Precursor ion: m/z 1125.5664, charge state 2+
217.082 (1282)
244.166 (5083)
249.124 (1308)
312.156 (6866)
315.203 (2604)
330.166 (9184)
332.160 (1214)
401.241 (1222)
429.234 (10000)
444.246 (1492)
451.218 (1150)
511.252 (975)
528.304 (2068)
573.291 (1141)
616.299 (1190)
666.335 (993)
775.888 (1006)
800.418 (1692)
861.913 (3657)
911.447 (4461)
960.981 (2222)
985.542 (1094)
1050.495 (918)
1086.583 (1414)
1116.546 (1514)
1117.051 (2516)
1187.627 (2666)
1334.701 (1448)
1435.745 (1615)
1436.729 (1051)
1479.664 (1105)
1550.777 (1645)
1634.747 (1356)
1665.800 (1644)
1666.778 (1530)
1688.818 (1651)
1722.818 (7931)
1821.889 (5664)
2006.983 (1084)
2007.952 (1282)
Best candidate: DTLVVGDDTFTTK[Carbamidomethyl]NLEEAPK
Probability correct: 90%
Lower-ranked matches: n/a
Elemental formula: C97H156N24O37
Theoretical neutral mass: 2249.1063 Da
Mass error: +5.3 ppm
Explained intensity: 84%
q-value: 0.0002
Order not fixed by the main ion series: D1-T2, N14-L15, P19-K20
Peaks accounted for:
b2 217.082
y2 244.166
internal TF 249.124
b3-H2O 312.156
y3 315.203
b3 330.166
a4 401.241
b4 429.234
y4 444.246
internal TFTT 451.218
b5 528.304
y5 573.291
y13^2 775.888
y7 800.418
y15^2 861.913
y16^2 911.447
y17^2 960.981
y8 985.542
y9 1086.583
prec-NH3^2 1117.051
y10 1187.627
y11 1334.701
y12 1435.745
y13 1550.777
y14 1665.800
y15 1722.818
y16 1821.889

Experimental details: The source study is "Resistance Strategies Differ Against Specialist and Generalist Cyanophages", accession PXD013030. The digest was prepared with trypsin. Instrument = Q Exactive; fragmentation = HCD.